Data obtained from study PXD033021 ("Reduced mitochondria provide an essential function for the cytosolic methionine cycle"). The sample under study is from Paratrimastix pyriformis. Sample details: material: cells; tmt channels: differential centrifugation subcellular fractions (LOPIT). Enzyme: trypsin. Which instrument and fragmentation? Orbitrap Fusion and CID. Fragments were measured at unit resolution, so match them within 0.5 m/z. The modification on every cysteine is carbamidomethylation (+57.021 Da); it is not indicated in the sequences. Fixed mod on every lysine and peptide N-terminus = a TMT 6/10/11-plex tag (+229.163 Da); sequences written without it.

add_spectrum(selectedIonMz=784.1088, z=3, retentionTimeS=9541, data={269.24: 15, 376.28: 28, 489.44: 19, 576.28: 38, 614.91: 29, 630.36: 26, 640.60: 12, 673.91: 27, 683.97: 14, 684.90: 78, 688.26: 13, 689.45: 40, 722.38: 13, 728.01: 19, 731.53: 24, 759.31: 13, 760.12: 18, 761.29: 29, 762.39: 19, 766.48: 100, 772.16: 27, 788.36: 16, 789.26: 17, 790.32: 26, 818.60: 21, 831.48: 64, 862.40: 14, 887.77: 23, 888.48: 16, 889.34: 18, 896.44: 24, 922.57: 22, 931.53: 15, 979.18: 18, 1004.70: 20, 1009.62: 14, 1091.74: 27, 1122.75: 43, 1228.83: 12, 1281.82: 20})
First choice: LGSFFDLLHSDAELSLK (prob. 99%)
Mods: only the fixed ones
Precursor mass error: +2.5 ppm
Share of listed intensity explained: 62%
Backbone bonds with an ion: 11 of 16
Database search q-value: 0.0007
Organism: Paratrimastix pyriformis
Order not shown by the fragments: L1-D6
Identified fragments:
  766.48 b12++
  831.48 b13++
  1122.75 b8
  689.45 y4
  576.28 y3
  614.91 y9++
  376.28 y1
  1091.74 y8
  673.91 b10++
  630.36 b9++
  731.53 b11++
  896.44 b6
  922.57 b15-H2O++
  818.60 y5
  1004.70 y7 or y16++
  728.01 y11++
  489.44 y2
  979.18 b16-H2O++
  931.53 b15++
  1009.62 b7
  722.38 b11-H2O++
  1228.83 y9